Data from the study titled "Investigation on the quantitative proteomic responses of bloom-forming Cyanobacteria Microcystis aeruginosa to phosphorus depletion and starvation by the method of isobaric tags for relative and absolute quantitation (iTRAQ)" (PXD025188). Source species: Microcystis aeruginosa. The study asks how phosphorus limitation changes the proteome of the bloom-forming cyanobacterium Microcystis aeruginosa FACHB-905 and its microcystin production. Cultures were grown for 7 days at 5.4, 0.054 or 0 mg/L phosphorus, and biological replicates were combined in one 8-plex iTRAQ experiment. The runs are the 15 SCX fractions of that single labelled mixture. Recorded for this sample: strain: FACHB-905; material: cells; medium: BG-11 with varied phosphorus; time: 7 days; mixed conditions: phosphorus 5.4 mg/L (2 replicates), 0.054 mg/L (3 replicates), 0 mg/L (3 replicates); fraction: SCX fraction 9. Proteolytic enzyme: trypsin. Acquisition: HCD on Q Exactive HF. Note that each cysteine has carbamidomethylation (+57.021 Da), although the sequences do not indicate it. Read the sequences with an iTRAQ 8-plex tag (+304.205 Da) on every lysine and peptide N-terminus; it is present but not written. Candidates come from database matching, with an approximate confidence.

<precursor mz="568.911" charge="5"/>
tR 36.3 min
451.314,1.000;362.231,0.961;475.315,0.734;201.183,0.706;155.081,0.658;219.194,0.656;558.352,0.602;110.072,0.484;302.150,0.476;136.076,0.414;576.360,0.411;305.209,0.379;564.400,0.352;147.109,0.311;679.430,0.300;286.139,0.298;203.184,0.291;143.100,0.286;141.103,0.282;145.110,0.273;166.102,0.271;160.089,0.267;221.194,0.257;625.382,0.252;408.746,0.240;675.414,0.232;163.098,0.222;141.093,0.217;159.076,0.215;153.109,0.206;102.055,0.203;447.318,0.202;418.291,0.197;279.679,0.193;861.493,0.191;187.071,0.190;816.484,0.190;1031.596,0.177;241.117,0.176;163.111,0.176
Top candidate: GITVN[+0.9840]AVAPGFIETDMTHDLK picked at isotope +2
Estimated probability: 0.90
Elemental formula: C112[13C]14H204N30[15N]2O39S; Protein match: 3-oxoacyl-[acyl-carrier-protein] reductase (MAE_33900, B0JMC7); Position in protein: 185-205; Protein's organism: Microcystis aeruginosa; Precursor neutral mass: 2839.519 Da (M+2 peak); Order taken from the database: V4-A6, V7-A8, P9-T17
Ions assigned: 102.055 = immonium E | 110.072 = immonium H | 155.081 = internal-PG | 159.076 = internal-N[+0.9840]A-CO | 187.071 = internal-N[+0.9840]A | 286.139 = internal-VN[+0.9840]A | 302.150 = internal-PGF | 305.209 = cleaved tag | 362.231 = b1 | 408.746 = y4++ | 447.318 = a2 | 451.314 = y1 | 475.315 = b2 | 558.352 = b3-H2O | 564.400 = y2 | 576.360 = b3 | 679.430 = y3 | 816.484 = y4 | 861.493 = b6 | 1031.596 = b8